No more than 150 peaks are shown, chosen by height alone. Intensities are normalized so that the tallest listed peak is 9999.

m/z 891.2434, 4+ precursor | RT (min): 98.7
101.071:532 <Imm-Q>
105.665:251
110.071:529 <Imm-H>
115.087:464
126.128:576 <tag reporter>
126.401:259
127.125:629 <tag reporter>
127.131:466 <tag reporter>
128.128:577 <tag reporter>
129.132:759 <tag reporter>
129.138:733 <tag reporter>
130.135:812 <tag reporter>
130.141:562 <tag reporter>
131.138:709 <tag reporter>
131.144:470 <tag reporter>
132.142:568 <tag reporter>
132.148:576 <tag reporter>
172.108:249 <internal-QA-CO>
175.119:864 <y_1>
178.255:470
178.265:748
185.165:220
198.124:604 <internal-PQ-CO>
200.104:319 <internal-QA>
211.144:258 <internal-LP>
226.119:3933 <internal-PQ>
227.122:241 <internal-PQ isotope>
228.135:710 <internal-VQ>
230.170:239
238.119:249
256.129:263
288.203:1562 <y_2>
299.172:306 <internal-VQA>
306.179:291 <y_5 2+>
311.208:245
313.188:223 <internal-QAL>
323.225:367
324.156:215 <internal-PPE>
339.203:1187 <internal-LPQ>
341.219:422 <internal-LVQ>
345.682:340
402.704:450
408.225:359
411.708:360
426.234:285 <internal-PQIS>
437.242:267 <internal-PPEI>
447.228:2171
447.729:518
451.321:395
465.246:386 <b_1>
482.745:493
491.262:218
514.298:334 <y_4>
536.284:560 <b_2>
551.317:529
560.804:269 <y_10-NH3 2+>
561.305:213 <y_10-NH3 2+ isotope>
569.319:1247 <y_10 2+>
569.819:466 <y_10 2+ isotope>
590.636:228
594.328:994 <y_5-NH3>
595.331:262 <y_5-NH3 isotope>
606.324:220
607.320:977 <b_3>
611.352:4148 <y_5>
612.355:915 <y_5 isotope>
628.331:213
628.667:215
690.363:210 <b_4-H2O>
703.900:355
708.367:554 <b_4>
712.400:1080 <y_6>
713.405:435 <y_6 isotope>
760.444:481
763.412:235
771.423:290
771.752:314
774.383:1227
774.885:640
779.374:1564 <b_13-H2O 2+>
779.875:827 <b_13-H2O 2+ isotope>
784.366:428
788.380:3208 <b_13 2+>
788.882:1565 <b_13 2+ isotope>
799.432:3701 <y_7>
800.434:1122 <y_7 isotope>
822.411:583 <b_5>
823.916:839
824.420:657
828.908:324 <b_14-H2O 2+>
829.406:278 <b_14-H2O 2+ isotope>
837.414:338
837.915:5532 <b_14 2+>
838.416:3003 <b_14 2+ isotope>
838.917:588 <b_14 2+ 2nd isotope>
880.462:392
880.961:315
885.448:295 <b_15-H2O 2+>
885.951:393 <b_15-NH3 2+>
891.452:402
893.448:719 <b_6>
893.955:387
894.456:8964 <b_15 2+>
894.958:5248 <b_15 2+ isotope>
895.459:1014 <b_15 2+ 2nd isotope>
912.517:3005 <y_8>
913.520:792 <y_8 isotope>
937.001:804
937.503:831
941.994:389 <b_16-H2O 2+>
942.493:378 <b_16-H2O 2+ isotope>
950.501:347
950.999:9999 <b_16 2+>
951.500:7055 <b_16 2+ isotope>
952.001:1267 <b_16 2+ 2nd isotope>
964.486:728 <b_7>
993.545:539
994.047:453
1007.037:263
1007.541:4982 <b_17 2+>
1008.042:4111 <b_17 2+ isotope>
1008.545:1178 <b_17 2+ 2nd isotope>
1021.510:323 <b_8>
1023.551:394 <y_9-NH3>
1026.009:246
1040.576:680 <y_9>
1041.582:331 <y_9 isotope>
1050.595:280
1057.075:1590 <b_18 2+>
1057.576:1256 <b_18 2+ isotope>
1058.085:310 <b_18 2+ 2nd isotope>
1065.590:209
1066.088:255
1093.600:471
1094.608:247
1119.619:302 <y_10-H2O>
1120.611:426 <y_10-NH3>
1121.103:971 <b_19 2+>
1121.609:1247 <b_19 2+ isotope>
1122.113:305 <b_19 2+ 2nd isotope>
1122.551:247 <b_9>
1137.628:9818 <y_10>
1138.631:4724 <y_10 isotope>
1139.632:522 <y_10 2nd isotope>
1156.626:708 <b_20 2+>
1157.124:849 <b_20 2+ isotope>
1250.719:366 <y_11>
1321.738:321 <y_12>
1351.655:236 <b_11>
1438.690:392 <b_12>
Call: (tmtpro)-C(cam)AATNAAGTTQSHVLLLVQALPQISTPPEIR (very strong, 99%)
PTMs: a TMTpro tag on the N-terminus and carbamidomethylation on C1; Monoisotopic mass: 3560.9309 Da; Error: +3.8 ppm; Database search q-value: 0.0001; Taxon: Mus musculus; Neutral mass: 3560.944 Da; Order not shown by the fragments: T10-Q11, P28-E29

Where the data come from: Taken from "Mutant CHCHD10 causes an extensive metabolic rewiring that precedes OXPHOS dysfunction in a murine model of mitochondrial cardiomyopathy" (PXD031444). This sample is of Mus musculus origin. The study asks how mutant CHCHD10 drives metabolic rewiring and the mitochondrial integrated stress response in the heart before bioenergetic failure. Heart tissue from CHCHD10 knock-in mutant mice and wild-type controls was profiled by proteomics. Sample conditions: material: heart. Proteins were cut into peptides with trypsin. Recorded with HCD fragmentation (instrument: Orbitrap Fusion Lumos).